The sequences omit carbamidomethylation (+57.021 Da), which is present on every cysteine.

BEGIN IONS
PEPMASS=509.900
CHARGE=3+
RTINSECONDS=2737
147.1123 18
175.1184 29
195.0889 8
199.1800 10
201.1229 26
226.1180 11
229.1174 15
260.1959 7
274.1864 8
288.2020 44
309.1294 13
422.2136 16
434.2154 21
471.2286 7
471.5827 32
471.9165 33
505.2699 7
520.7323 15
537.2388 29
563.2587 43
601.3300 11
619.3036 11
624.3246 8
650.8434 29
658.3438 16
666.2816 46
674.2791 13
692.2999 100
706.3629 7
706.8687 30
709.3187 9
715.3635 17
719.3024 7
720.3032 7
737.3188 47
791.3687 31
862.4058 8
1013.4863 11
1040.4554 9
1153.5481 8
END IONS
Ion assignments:
* 175.1184 = y1+ +R
* 274.1864 = y2+ +V
* 434.2154 = y3+ +C
* 563.2587 = y4+ +E
* 692.2999 = y5+ +E
* 791.3687 = y6+ +V
* 862.4058 = y7+ +A
* 195.0889 = b2+ +HG
* 309.1294 = b3+ +N
* 422.2136 = b4+ +L
* 537.2388 = b5+ +D
* 666.2816 = b6+ +E
* 737.3188 = b7+ +A
* 719.3024 = b7-H2O+
* 709.3187 = a7+
* 201.1229 = internal LD-CO
* 229.1174 = internal LD
Peptide: HGNLDEAVEECVR (firm, 99%)
Molecular formula: C61H98N20O24S; Matched intensity: 56%; Cleavages seen: 11 of 12; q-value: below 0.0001; Protein match: E3 ubiquitin-protein ligase RNF31 (RNF31, Q96EP0); Position in protein: 562-574; Organism: Homo sapiens; Neutral mass: 1526.678 Da; Residues whose order the peaks leave open: H1-G2

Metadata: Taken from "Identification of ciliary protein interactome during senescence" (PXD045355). The sample was prepared from Homo sapiens. The sample: strain: RPTEC/TERT1; material: renal proximal tubular epithelial cells; genotype: APEX2 only; extract: streptavidin enrichment of biotinylated proteins. Cleaved with trypsin. The peptides were measured on Q Exactive.